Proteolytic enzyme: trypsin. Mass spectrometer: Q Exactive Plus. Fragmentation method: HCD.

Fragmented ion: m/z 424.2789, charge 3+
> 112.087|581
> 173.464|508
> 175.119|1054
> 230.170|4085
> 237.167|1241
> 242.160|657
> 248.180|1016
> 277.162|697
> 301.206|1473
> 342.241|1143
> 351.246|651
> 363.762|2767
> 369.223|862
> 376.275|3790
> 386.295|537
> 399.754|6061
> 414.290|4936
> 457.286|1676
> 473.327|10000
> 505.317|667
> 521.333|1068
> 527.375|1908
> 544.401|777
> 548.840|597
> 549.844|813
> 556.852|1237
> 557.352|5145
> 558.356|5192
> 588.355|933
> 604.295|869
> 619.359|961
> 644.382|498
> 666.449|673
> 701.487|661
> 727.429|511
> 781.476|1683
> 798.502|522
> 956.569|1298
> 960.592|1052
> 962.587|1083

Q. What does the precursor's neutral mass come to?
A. From (m/z − 1.00728) × 3 we get 1269.815 Da.

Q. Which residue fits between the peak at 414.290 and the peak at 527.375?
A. The step is 113.085; leucine or isoleucine (L/I) has residue mass 113.084 and matches it.

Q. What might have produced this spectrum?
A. [TMT6plex]-ALIRDPK[TMT6plex] (confidence 99%)

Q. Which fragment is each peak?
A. y(1) (376.275) | y(2) (473.327) | y(2) 2+ (237.167) | y(3) (588.355) | b(1) (301.206) | b(2) (414.290) | b(3) (527.375) | b(4) 2+ (342.241) | b(5) (798.502) | b(5) 2+ (399.754) | y(4)-NH3 (727.429) | b(4)-NH3 (666.449) | b(5)-NH3 (781.476) | a(2) (386.295) | Imm-R-NH3 (112.087) | cleaved tag (230.170)

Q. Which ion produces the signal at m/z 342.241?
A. At m/z 342.241 the ion is b(4) 2+, which denotes the first 4 residues (ALIR), charge 2+.

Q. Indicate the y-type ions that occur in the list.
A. y1, y2 and y3.

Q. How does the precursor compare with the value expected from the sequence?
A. The theoretical value, m/z 424.2798, yields a relative error of -2.0 ppm.